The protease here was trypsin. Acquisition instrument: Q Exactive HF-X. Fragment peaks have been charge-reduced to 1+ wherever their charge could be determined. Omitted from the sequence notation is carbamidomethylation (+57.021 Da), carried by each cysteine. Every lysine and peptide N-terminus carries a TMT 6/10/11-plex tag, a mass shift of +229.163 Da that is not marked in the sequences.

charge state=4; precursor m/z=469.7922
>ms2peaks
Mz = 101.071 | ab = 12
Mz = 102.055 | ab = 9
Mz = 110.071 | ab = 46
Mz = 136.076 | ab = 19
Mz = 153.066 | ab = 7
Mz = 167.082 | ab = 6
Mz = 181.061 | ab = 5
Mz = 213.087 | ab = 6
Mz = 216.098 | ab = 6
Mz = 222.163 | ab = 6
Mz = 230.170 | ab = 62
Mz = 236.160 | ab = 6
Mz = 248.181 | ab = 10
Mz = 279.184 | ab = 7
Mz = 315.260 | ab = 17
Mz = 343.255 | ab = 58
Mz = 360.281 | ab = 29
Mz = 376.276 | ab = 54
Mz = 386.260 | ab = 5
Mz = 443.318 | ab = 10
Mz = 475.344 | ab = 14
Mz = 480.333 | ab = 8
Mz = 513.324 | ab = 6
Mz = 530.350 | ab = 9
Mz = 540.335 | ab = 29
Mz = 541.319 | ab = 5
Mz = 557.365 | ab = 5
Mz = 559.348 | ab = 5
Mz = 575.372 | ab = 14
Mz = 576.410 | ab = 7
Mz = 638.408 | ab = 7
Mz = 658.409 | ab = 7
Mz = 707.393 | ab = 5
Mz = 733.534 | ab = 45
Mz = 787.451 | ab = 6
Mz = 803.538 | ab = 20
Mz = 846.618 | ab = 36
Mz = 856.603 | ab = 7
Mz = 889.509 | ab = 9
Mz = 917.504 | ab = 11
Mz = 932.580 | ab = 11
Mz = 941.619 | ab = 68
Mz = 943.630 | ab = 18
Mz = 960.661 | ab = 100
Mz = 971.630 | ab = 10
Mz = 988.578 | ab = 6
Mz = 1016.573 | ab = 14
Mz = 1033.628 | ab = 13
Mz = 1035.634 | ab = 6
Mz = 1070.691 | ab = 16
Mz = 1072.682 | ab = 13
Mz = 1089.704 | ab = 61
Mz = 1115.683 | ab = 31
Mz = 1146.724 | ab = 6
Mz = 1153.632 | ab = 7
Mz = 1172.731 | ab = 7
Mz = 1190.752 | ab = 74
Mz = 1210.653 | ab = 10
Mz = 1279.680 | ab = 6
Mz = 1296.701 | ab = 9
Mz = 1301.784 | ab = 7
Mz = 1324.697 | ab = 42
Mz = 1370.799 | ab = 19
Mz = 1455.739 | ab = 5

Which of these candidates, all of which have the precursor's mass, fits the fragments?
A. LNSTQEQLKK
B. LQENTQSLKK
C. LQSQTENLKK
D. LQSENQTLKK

Choose C, LQSQTENLKK. In terms of matched b and y ions, the counts are 4 for A, 4 for B, 8 for C and 4 for D.

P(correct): 0.99
Peak labels: 960.661 (y4); 1190.752 (y6); 230.170 (tag ion); 1089.704 (y5); 343.255 (b1); 376.276 (y1); 733.534 (y2); 846.618 (y3); 540.335 (b3-H2O); 943.630 (y4-NH3); 315.260 (a1); 1072.682 (y5-NH3); 101.071 (imm Q); 443.318 (a2); 102.055 (imm E); 530.350 (a3); 1172.731 (y6-H2O); 1301.784 (y7-NH3); 787.451 (b5); 216.098 (QS internal); 541.319 (b3-NH3)